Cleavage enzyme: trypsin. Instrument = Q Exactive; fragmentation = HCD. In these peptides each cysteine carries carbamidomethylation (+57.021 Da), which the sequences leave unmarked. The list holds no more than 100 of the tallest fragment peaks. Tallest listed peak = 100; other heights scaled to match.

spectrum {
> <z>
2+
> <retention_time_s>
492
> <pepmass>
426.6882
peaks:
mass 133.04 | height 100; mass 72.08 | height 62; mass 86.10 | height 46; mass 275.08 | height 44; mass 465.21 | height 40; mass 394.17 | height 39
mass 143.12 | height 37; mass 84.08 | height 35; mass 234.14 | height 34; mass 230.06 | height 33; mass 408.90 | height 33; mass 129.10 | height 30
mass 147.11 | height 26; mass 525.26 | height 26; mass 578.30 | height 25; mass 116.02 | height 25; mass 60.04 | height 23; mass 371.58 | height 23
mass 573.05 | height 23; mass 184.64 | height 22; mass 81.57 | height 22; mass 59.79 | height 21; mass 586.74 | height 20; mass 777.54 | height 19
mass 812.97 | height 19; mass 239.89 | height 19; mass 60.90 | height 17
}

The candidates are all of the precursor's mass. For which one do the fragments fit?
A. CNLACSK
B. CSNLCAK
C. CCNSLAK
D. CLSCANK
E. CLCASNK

A fits best. b and y ions with a match: 6 for A, 1 for B, 1 for C, 1 for D and 1 for E.

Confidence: 99%
Fragment annotation: 60.04 = imm S; 84.08 = imm K-NH3; 86.10 = imm L/I; 129.10 = y1-H2O; 133.04 = a1; 147.11 = y1; 234.14 = y2; 275.08 = b2; 394.17 = y3; 465.21 = y4; 578.30 = y5